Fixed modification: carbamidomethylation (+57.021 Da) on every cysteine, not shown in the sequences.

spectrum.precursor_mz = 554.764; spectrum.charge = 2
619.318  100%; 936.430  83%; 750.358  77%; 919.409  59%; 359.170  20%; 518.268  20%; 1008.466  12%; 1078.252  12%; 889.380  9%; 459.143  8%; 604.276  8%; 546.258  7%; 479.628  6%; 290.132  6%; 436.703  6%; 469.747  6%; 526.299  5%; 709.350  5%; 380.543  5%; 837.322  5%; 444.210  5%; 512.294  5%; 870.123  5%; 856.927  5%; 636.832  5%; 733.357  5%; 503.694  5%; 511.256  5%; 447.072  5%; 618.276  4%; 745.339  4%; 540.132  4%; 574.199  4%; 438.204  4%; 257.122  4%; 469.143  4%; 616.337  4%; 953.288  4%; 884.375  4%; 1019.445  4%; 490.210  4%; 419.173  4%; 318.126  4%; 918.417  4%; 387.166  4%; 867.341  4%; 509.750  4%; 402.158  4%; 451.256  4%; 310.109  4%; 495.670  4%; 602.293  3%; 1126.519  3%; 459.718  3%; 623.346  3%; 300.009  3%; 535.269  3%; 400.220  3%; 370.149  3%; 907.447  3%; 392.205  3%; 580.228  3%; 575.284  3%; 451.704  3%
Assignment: TAWMTANASR 90%
Modified residues: none; Elemental formula: C46H73N15O15S; Calculated monoisotopic mass: 1107.5131 Da; Bond coverage: 4 of 9; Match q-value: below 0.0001; Species: Flavobacterium johnsoniae; Measured neutral mass: 1107.513 Da; Order not shown by the fragments: T1-A2, A6-R10
Fragment annotation:
mz,ion
518.268,y5
619.318,y6
750.358,y7
936.430,y8
359.170,b3
490.210,b4
602.293,y6-NH3
918.417,y8-H2O
919.409,y8-NH3
459.718,y8-H2O^2
546.258,parent-NH3^2
257.122,int ANA
290.132,int WM-CO
318.126,int WM
419.173,int WMT

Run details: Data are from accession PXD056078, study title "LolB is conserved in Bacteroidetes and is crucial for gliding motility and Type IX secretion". The material is from Flavobacterium johnsoniae. Protease used: trypsin. Source instrument: timsTOF Pro.